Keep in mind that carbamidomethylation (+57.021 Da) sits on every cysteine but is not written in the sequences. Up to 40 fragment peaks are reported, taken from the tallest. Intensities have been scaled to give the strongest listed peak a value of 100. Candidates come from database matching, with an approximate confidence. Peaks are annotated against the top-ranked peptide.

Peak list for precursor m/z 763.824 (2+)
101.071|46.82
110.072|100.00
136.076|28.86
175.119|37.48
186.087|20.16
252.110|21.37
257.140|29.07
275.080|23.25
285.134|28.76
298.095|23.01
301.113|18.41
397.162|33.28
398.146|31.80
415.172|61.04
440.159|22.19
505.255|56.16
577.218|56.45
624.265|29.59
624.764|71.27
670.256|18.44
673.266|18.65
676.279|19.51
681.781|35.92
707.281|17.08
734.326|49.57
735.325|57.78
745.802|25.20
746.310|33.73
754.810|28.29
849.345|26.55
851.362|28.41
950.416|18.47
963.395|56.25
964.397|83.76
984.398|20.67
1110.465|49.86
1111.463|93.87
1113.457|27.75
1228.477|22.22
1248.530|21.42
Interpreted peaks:
- imm Q, 101.07
- imm H, 110.07
- GQD internal, 301.11
- VHC internal, 397.16
- y3, 440.16
- y4, 577.22
- b11++, 624.27
- y11-NH3++, 670.26
- y5, 676.28
- y12++, 707.28
- precursor-H2O++, 754.81
- b8, 851.36
- b9, 950.42
- y8, 984.40
- y9, 1113.46
- y10, 1228.48
Top candidate: LGQDEGNHVHCNF
Est. probability: 99%
Mods: only the fixed ones
Calculated monoisotopic mass: 1525.6368 Da
Explained intensity: 34%
Backbone bonds with an ion: 8 of 12
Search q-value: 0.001
Observed mass: 1525.633 Da
Residues whose order the peaks leave open: G2-Q3, G6-H8, N12-F13

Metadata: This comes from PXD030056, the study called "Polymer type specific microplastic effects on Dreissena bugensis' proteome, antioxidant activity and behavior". The sample comes from Dreissena rostriformis bugensis. Sample details: material: digestive gland. The peptides result from digestion with trypsin. The experiment used Q Exactive HF-X as its mass spectrometer.